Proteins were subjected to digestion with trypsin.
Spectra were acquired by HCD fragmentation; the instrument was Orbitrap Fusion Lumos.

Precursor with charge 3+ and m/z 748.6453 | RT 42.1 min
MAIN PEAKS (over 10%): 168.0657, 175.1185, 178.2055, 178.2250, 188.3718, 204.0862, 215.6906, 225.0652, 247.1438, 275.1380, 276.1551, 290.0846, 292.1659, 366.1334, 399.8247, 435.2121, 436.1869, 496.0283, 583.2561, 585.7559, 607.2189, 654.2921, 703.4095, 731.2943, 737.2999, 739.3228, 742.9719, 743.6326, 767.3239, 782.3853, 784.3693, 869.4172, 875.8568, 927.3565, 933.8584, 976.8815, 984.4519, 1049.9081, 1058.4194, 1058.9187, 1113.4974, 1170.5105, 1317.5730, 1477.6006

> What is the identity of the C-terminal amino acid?
Lysine, K.

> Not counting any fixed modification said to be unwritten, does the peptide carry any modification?
Yes - carbamidomethylation on C8 and carbamidomethylation on C17.

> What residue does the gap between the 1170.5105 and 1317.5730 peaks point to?
Taking the difference yields 147.0625, in agreement with phenylalanine (F), residue mass 147.0684.

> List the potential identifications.
  KYSDASDC(+57.02)FGEDSKAFC(+57.02)EK	99%

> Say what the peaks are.
276.1551 is y2, 436.1869 is y3, 583.2561 is y4, 654.2921 is y5, 782.3853 is y6, 869.4172 is y7, 435.2121 is y7²⁺, 984.4519 is y8, 1113.4974 is y9, 1170.5105 is y10, 585.7559 is y10²⁺, 1317.5730 is y11, 1477.6006 is y12, 875.8568 is y15²⁺, 976.8815 is y17²⁺, 1058.4194 is y18²⁺, 292.1659 is b2, 767.3239 is b7, 927.3565 is b8, 1049.9081 is y18-NH3²⁺, 275.1380 is b2-NH3, 739.3228 is a7, 742.9719 is prec-NH3³⁺, 1058.9187 is y18²⁺+i

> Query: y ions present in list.
y2, y3, y4, y5, y6, y7, y8, y9, y10, y11, y12, y15, y17 and y18.

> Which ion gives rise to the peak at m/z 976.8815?
m/z 976.8815 is y17²⁺: the last 17 residues (SDASDCFGEDSKAFCEK), charge 2+.

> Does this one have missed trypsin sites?
2, after K1 and K14.

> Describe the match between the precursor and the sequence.
With a calculated m/z of 748.6455, the error comes to -0.3 ppm.